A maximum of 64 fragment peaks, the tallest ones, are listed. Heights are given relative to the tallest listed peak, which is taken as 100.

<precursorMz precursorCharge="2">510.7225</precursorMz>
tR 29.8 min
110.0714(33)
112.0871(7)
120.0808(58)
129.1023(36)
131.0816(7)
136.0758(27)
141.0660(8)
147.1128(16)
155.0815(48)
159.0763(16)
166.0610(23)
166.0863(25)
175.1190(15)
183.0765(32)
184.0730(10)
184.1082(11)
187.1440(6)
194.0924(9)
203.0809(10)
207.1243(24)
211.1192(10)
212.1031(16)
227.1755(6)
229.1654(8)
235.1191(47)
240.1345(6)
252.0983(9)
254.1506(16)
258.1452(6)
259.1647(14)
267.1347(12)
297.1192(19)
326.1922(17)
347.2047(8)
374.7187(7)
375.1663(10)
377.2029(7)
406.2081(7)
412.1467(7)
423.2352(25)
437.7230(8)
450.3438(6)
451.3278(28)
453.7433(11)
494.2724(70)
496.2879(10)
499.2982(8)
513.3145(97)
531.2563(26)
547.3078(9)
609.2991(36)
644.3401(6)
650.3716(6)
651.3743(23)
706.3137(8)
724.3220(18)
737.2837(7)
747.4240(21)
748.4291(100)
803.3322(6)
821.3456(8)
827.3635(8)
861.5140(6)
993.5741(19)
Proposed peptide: (-17.03)-QANDDARTF (99%)
Mods: cyclisation to pyroglutamate on the N-terminus; Precursor mass error: -0.4 ppm; Cleavages seen: 7 of 8; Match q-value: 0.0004; Protein match: Trafficking protein particle complex subunit 5 (TRAPPC5, Q8IUR0); Taxon: Homo sapiens; Neutral mass: 1019.430 Da; Residues whose order the peaks leave open: Q1-A2
Assigned peaks: 112.0871 = imm. R-NH3, 120.0808 = imm. F, 155.0815 = a2+, 166.0863 = y1+, 183.0765 = b2+, 267.1347 = y2+, 297.1192 = b3+, 406.2081 = y3-NH3+, 412.1467 = b4+, 423.2352 = y3+, 494.2724 = y4+, 609.2991 = y5+, 706.3137 = y6-H2O+, 724.3220 = y6+, 737.2837 = b7-NH3+, 821.3456 = y7-NH3+

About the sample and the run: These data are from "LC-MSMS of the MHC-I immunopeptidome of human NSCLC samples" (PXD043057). Biological source: Homo sapiens. Sample details: material: lung tumor tissue; clinical group: non-small cell lung carcinoma; extract: MHC class I immunoprecipitation (W6/32), eluted peptides. A protease was not used on the sample before the peptides were measured. Source instrument: orbitrap.